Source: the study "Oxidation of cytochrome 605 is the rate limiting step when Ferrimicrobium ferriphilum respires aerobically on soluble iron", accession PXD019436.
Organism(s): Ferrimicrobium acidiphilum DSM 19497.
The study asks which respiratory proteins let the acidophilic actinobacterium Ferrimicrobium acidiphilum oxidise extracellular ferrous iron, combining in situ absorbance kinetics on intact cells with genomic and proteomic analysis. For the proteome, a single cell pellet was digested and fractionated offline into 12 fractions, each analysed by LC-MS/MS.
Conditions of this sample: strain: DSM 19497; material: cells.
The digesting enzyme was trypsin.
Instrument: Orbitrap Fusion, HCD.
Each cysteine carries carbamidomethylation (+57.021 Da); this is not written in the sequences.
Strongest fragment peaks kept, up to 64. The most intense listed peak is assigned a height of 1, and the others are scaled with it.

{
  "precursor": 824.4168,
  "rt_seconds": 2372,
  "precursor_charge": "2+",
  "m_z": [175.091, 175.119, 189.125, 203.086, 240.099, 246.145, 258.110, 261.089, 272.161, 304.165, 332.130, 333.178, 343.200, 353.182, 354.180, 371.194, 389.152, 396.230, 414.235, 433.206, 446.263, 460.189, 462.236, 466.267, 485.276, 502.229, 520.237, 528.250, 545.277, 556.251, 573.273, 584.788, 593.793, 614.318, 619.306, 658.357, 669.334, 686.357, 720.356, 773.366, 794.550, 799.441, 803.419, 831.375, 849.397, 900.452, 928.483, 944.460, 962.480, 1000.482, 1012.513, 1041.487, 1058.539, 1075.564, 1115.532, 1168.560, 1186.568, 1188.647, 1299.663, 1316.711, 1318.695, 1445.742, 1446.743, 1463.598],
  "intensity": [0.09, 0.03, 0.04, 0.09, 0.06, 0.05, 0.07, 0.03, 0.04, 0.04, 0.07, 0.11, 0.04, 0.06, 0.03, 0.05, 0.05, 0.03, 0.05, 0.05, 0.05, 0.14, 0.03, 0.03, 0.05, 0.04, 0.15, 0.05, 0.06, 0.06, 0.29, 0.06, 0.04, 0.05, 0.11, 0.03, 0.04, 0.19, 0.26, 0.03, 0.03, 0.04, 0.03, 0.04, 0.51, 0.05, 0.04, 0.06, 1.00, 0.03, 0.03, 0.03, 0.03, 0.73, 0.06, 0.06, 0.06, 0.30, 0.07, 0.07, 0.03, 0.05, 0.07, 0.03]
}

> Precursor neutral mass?
1646.819 Da. Working: subtract the proton mass 1.00728 from the m/z, then multiply by 2.

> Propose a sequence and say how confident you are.
AMEQLILQ(+0.98)TVSEER
Confidence in the match: almost certain

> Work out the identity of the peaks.
175.091: a(2), 175.119: y(1), 203.086: b(2), 240.099: EQ-H2O internal, 258.110: EQ internal, 304.165: y(2), 332.130: b(3), 353.182: EQL-H2O internal, 371.194: EQL internal, 389.152: MEQ internal, 433.206: y(3), 460.189: b(4), 502.229: y(4)-H2O, 520.237: y(4), 545.277: a(5), 556.251: b(5)-NH3, 573.273: b(5), 619.306: y(5), 658.357: a(6), 669.334: b(6)-NH3, 686.357: b(6), 720.356: y(6), 799.441: b(7), 849.397: y(7), 928.483: b(8), 944.460: y(8)-H2O, 962.480: y(8), 1012.513: b(9)-NH3, 1058.539: y(9)-NH3, 1075.564: y(9), 1188.647: y(10), 1316.711: y(11), 1445.742: y(12), 1446.743: y(12) isotope

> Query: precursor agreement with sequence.
The error is +0.3 ppm relative to the theoretical m/z of 824.4165.

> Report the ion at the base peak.
The peak at m/z 962.480 is the ion y(8), which here means the last 8 residues (LQTVSEER), charge 1+.